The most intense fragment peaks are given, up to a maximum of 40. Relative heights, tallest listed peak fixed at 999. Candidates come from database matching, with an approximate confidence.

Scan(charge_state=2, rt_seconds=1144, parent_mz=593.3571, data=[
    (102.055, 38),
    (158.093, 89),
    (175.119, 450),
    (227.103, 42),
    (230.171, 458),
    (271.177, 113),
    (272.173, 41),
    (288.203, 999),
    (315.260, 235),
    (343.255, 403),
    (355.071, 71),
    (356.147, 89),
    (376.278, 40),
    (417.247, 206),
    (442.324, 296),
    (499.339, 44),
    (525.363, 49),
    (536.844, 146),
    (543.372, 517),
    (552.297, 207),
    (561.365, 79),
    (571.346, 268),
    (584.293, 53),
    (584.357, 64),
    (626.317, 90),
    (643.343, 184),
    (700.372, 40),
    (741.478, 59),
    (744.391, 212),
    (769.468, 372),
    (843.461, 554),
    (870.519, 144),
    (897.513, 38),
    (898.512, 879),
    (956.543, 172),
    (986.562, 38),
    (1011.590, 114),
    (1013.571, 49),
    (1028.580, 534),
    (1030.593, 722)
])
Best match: [+229.1629]-IVTPEEIR [99%]
Mods: a TMT 6/10/11-plex tag on the N-terminus
Molecular formula: C50[13C]4H93N12[15N]O16
Intensity explained: 72%
Precursor neutral mass: 1184.700 Da
Peak identities:
102.06	imm(E)
158.09	y1-NH3
175.12	y1
227.10	internal PE
230.17	cleaved tag
271.18	y2-NH3
288.20	y2
315.26	a1
343.26	b1
356.15	internal PEE
417.25	y3
442.32	b2
525.36	b3-H2O
543.37	b3
584.36	precursor-H2O^2
626.32	y5-NH3
643.34	y5
741.48	a5
744.39	y6
769.47	b5
843.46	y7
870.52	a6
898.51	b6
1011.59	b7

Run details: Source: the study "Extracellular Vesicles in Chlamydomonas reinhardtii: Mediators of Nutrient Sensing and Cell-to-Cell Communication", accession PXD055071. The sample was obtained from Chlamydomonas reinhardtii. Conditions of this sample: material: extracellular vesicles from culture medium. The digesting enzyme was trypsin. The spectra come from Orbitrap Fusion, and fragmentation was by HCD.